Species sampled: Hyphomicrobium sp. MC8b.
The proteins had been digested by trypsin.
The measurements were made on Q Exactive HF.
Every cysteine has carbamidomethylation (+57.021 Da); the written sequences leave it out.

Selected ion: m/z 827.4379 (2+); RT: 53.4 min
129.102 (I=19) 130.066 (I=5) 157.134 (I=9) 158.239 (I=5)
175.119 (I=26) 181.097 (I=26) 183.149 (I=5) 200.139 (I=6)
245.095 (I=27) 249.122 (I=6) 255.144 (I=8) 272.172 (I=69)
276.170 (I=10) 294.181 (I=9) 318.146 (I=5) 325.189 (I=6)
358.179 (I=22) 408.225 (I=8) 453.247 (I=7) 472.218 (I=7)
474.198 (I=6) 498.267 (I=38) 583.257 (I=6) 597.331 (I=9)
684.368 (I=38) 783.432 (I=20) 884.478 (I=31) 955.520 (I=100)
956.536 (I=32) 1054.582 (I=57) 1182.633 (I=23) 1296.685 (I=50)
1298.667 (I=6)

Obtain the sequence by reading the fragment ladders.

Charge 2+ and m/z 827.4379 put the neutral mass of the precursor at 1652.861 Da.

y series, C-terminal end first, starting from the mass of water plus a proton (19.018):
y1 175.119: +156.101 = R
y2 272.172: +97.053 = P
y4 498.267: +226.095 = a gap, perhaps E + P
y5 597.331: +99.064 = V
y6 684.368: +87.037 = S
y7 783.432: +99.064 = V
y8 884.478: +101.046 = T
y9 955.520: +71.042 = A
y10 1054.582: +99.062 = V
y11 1182.633: +128.051 = Q
y12 1296.685: +114.052 = N
Whole peptide (MH+) minus the last y ion: 357.18 = an unresolved gap

We read the b series from the N-terminus, starting from a proton (1.007):
b2 245.095: +244.088 = a gap, perhaps D + E, or M(+15.99) + P
b3 358.179: +113.084 = L/I
b4 472.218: +114.039 = N

That gives <gap 244.088>LNQVATVSV<gap 226.095>PR; these steps do not settle the rest. L = Leu or Ile.

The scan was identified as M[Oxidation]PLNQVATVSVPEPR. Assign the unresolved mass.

244.088: M[Oxidation]P, 244.088 by calculation
226.095: PE, 226.095 by calculation
The peptide's calculated mass is 1652.856 Da.

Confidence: 0.99
Ion assignments: 955.520 y9 | 272.172 y2 | 1054.582 y10 | 1296.685 y12 | 498.267 y4 | 684.368 y6 | 884.478 y8 | 245.095 b2 | 175.119 y1 | 181.097 b2-CH4SO | 1182.633 y11 | 358.179 b3 | 783.432 y7 | 294.181 b3-CH4SO | 597.331 y5 | 408.225 b4-CH4SO | 255.144 y2-NH3 | 472.218 b4 | 453.247 PLNQ internal | 583.257 b5-NH3